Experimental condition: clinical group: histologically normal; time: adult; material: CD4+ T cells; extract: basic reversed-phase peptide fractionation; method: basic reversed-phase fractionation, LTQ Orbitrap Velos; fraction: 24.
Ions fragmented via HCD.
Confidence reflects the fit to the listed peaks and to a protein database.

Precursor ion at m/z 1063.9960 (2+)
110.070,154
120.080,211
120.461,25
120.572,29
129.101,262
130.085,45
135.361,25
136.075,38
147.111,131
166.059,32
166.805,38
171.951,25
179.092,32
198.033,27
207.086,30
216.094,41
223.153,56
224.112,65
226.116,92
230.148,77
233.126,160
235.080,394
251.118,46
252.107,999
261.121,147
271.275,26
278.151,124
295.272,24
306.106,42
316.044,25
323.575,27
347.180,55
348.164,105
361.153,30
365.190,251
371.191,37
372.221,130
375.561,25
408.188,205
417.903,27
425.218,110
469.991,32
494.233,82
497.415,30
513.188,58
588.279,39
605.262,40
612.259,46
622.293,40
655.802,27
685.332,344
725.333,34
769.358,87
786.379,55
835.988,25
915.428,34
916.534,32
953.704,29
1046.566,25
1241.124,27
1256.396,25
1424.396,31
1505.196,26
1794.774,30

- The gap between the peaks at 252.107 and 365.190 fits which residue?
  The gap amounts to 113.083; the matching residue is leucine or isoleucine (L/I) at residue mass 113.084.

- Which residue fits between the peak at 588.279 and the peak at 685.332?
  Gap: 97.053 | Match: proline (P) | Residue mass: 97.053

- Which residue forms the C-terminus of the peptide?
  Lysine, K.

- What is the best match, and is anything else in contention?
  NHIEQFLDTNETPYFMK (confidence 99%)

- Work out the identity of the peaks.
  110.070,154 [H immonium]
120.080,211 [F immonium]
120.461,25 [?]
120.572,29 [?]
129.101,262 [y1-H2O]
130.085,45 [y1-NH3]
135.361,25 [?]
136.075,38 [Y immonium]
147.111,131 [y1]
166.059,32 [?]
166.805,38 [?]
171.951,25 [?]
179.092,32 [?]
198.033,27 [?]
207.086,30 [?]
216.094,41 [int(TN)]
223.153,56 [?]
224.112,65 [a2]
226.116,92 [?]
230.148,77 [?]
233.126,160 [?]
235.080,394 [b2-NH3]
251.118,46 [?]
252.107,999 [b2]
261.121,147 [y2-NH3]
271.275,26 [?]
278.151,124 [y2]
295.272,24 [?]
306.106,42 [?]
316.044,25 [?]
323.575,27 [?]
347.180,55 [b3-H2O]
348.164,105 [b3-NH3]
361.153,30 [?]
365.190,251 [b3]
371.191,37 [int(IEQ)]
372.221,130 [?]
375.561,25 [?]
408.188,205 [y3-NH3]
417.903,27 [?]
425.218,110 [y3]
469.991,32 [?]
494.233,82 [b4]
497.415,30 [?]
513.188,58 [?]
588.279,39 [y4]
605.262,40 [b5-NH3]
612.259,46 [?]
622.293,40 [b5]
655.802,27 [?]
685.332,344 [y5]
725.333,34 [?]
769.358,87 [b6]
786.379,55 [y6]
835.988,25 [?]
915.428,34 [y7]
916.534,32 [?]
953.704,29 [?]
1046.566,25 [?]
1241.124,27 [?]
1256.396,25 [?]
1424.396,31 [?]
1505.196,26 [?]
1794.774,30 [?]

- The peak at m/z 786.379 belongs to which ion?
  For m/z 786.379, the assignment is y6: the last 6 residues (TPYFMK), charge 1+.